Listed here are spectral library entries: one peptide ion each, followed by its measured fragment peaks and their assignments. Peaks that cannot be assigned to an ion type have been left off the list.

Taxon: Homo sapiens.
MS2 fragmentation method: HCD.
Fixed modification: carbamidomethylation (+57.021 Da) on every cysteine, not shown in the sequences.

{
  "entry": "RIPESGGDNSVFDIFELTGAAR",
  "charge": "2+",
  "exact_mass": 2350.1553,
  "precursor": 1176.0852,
  "peaks": [[1374.615,298,"b13"],[1239.629,187,"y11"],[1112.517,112,"b11"],[977.534,999,"y9"],[864.451,134,"y8"],[812.384,822,"b8"],[795.359,149,"b8-NH3"],[588.345,209,"y6"],[496.284,228,"b4"],[479.258,86,"b4-NH3"],[475.258,149,"y5"],[468.289,95,"a4"],[458.235,82,"y5-NH3"],[374.213,126,"y4"],[357.186,74,"y4-NH3"],[277.116,75,"int FE"],[270.190,343,"b2"],[253.164,205,"b2-NH3"],[246.154,115,"y2"],[242.196,242,"a2"],[230.112,119,"int TGA"],[229.127,81,"y2-NH3"],[175.118,908,"y1"],[158.091,266,"y1-NH3"],[157.107,291,"y1-H2O"],[120.080,698,"immonium F"],[112.086,235,"immonium R-NH3"]]
}
Estimated confidence: firm